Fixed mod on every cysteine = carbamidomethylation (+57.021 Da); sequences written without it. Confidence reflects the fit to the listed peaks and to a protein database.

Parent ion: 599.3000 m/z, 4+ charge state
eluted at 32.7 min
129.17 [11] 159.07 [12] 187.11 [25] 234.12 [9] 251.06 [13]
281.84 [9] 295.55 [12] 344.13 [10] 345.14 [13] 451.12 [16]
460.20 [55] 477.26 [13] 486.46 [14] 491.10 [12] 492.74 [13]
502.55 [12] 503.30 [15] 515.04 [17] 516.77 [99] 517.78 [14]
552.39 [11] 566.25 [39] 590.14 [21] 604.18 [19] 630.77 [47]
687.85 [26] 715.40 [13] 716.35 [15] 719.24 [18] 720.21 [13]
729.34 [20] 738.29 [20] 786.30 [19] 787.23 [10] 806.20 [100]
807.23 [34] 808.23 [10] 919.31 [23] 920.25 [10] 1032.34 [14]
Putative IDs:
* HLSDHLSELVENTLSDLEQSK, 0.99
Mods: none; Calculated mass: 2393.1710 Da; Precursor mass error: -0.1 ppm; Intensity explained: 71%; Bonds covered: 12 of 20; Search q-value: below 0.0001; Source protein: U5 small nuclear ribonucleoprotein 200 kDa helicase (Brr2, Q9VUV9); Residues: 1779-1799; Precursor neutral mass: 2393.171 Da; Order not shown by the fragments: H1-L2, S3-H5, L6-L9, E18-Q19, S20-K21
Fragment assignments:
  234.12 y2
  251.06 b2
  295.55 b5^2
  344.13 y3-H2O
  460.20 b8^2 or y8^2
  491.10 y4
  492.74 b13^3
  516.77 b9^2
  566.25 b10^2
  590.14 b5
  604.18 y5
  630.77 b11^2
  687.85 b12^2
  719.24 y6
  729.34 b13-H2O^2 or y13-H2O^2
  738.29 y13^2 or b13^2
  786.30 b14-NH3^2 or b14-H2O^2
  806.20 y7
  807.23 y7+i
  919.31 y8 or b8
  1032.34 b9

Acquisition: Species listed for the study: Drosophila melanogaster and Homo sapiens. Conditions of this sample: strain: S2. Digest: trypsin. Instrument: Orbitrap Fusion. MS2 resolution: low (0.5 m/z tolerance).